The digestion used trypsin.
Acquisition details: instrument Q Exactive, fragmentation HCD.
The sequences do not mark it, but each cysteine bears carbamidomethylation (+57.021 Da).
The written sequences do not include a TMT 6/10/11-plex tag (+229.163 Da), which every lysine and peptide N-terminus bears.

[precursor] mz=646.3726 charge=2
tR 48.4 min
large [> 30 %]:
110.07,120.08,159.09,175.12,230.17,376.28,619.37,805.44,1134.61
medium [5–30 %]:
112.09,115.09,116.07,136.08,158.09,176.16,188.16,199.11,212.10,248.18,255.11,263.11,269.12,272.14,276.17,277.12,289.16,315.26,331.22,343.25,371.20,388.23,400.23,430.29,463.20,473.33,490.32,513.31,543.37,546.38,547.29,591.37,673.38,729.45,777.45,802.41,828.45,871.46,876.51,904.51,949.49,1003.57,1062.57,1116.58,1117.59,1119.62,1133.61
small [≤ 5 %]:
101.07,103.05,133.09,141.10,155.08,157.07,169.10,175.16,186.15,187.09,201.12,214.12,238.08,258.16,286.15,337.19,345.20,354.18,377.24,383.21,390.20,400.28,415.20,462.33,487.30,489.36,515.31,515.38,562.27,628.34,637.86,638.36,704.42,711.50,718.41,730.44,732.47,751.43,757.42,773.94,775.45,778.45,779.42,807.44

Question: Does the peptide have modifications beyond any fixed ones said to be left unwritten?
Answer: No reportable modification.

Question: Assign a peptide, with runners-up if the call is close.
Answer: {"LFEWVVNR": "99%"}

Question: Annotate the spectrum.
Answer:
112.09 → R-NH3 immonium
120.08 → F immonium
158.09 → y1-NH3
159.09 → W immonium
175.12 → y1
230.17 → whole tag
272.14 → y2-NH3
289.16 → y2
315.26 → a1
337.19 → y5++
343.25 → b1
371.20 → y3-NH3
388.23 → y3
415.20 → internal-EWV
462.33 → a2
463.20 → internal-FEW
487.30 → y4
490.32 → b2
562.27 → internal-FEWV
591.37 → a3
619.37 → b3
637.86 → precursor-NH3++
638.36 → precursor-NH3++ 13C
673.38 → y5
777.45 → a4
802.41 → y6
805.44 → b4
904.51 → b5
949.49 → y7
1003.57 → b6

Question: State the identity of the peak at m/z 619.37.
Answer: m/z 619.37 is b3: the first 3 residues (LFE), charge 1+.

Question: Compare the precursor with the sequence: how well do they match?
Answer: Error in ppm: +1.5 (calculated m/z 646.3716).

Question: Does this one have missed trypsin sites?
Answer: No, none.

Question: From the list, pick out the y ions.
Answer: y1, y2, y3, y4, y5, y6 and y7.